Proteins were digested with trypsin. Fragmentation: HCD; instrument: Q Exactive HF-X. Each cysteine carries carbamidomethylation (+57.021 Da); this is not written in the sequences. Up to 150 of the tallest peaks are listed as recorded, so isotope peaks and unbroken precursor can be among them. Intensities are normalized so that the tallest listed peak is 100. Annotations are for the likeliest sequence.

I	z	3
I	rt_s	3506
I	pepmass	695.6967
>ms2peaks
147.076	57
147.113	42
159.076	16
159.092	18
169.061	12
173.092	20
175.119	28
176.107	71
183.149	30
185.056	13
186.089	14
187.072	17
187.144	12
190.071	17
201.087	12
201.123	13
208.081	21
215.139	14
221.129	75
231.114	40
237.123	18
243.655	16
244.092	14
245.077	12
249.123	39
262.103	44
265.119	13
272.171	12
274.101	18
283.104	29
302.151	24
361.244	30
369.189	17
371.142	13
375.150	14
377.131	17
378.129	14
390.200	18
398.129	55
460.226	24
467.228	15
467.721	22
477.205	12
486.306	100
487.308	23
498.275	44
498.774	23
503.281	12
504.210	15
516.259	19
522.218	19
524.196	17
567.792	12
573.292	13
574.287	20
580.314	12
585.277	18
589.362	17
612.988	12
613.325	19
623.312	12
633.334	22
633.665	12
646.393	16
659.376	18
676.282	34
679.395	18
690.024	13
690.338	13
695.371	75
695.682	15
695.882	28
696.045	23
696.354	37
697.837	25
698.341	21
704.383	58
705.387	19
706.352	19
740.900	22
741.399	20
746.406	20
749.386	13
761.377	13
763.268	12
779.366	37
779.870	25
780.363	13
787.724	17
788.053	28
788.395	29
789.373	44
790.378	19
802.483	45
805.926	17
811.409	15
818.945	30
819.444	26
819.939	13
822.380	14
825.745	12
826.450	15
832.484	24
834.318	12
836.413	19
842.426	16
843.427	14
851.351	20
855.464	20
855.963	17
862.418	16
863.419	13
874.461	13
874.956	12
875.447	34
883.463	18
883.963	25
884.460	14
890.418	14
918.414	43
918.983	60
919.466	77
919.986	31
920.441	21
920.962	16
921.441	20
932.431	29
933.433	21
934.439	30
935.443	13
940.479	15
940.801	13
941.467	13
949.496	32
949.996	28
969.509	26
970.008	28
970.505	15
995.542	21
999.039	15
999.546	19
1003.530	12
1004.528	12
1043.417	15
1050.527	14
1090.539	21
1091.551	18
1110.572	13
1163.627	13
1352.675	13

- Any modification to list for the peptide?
  The answer is no.

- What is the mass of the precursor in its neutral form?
  First m/z − 1.00728, then × 3: 2084.068 Da.

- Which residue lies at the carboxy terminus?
  It is lysine (K).

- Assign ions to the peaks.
  147.113 y1 +K, 361.244 y3 +TL, 589.362 y5 +LD, 704.383 y6 +D, 832.484 y7 +K, 995.542 y8 +Y, 498.275 y8++, 1110.572 y9 +D, 740.900 y12++ +KEI, 818.945 y14++ +GV, 883.463 y15++ +E, 918.983 y16++ +A, 612.988 y16+++, 969.509 y17++ +T, 249.123 b2 +FT, 1090.539 b10, 874.461 y15-H2O++, 231.114 b2-H2O, 302.151 b3-H2O, 221.129 a2, 690.024 precursor-NH3+++, 522.218 int(DYKD), 498.774 y8++ isotope, 613.325 y16+++ isotope, 705.387 y6 isotope, 741.399 y12++ isotope, 819.444 y14++ isotope, 819.939 y14++ 2nd isotope, 874.956 y15-H2O++ isotope, 883.963 y15++ isotope, 884.460 y15++ 2nd isotope, 970.008 y17++ isotope, 970.505 y17++ 2nd isotope, 1091.551 b10 isotope

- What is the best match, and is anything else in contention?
  FTAEGVKEIDYKDLDTLK (almost certain, 99%)